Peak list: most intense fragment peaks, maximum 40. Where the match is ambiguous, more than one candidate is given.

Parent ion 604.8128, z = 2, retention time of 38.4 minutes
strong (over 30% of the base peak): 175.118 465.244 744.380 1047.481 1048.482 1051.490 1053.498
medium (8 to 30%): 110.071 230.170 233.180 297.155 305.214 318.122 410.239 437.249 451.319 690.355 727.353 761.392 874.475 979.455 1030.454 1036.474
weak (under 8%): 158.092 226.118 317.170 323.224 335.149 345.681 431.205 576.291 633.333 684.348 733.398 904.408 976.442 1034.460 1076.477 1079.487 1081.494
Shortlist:
- [+304.2071]-C[+57.0215]PAGALC[+57.0215]R, probability 99%
Modified residues: a TMTpro tag on the N-terminus, carbamidomethylation on C1 and carbamidomethylation on C7; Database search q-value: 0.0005; Source protein: Folate receptor beta (FOLR2, P14207); Protein positions: 163-170; Protein's organism: Homo sapiens; Measured neutral mass: 1207.611 Da; Order not shown by the fragments: P2-A3
Matched peaks:
mz,ion
744.380,y7
175.118,y1
465.244,b1
761.392,b5
318.122,y2-NH3
727.353,y7-NH3
305.214,cleaved tag
437.249,a1
690.355,b4
874.475,b6
297.155,internal-PAGA
410.239,internal-PAGAL
158.092,y1-NH3
576.291,y5
633.333,b3
431.205,y3-NH3
226.118,internal-PAG
335.149,y2
733.398,a5

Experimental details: The material is from Homo sapiens. The peptides come from proteins digested with trypsin. Acquired on Orbitrap Exploris 480 with HCD.